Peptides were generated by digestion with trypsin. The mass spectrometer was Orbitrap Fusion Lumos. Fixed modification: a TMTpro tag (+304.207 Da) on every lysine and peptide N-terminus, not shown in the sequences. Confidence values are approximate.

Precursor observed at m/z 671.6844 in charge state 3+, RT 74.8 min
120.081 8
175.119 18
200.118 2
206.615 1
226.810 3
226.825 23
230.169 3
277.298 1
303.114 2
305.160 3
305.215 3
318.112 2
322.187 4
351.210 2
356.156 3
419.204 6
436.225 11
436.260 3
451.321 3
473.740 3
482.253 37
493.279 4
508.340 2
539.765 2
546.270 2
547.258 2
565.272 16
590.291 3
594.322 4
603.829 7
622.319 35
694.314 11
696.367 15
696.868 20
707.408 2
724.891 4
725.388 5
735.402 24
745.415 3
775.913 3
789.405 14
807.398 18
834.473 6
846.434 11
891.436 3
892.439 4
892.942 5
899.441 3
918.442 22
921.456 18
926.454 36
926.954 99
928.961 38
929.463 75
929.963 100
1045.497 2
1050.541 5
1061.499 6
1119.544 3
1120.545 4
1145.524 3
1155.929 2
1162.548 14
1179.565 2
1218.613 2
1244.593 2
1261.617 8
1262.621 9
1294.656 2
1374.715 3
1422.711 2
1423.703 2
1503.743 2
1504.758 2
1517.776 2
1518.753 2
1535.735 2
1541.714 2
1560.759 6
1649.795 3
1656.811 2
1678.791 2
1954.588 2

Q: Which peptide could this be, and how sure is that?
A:
1. MGEIVTDRLEENFR (confident)

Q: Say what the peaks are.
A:
y1: 175.119
y2: 322.187
y3: 436.225
y4: 565.272
y5: 694.314
y6: 807.398
y7^2: 482.253
y8^2: 539.765
y9: 1179.565
y9^2: 590.291
y11^2: 696.367
b2: 493.279
b3: 622.319
b4: 735.402
b5: 834.473
b7: 1050.541
b8^2: 603.829
b10^2: 724.891
b11^2: 789.405
b12^2: 846.434
y2-NH3: 305.160
y3-NH3: 419.204
y4-H2O: 547.258
y7-NH3^2: 473.740
y8-NH3: 1061.499
y9-NH3: 1162.548
y10-NH3: 1261.617
y12-NH3: 1503.743
a3: 594.322
a4: 707.408
imm F: 120.081
tag ion: 305.215
y11^2 iso1: 696.868
b10^2 iso1: 725.388
y10-NH3 iso1: 1262.621
y12-NH3 iso1: 1504.758

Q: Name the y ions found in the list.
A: y1, y2, y3, y4, y5, y6, y7, y8, y9 and y11.

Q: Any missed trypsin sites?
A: 1, on the C-terminal side of R8.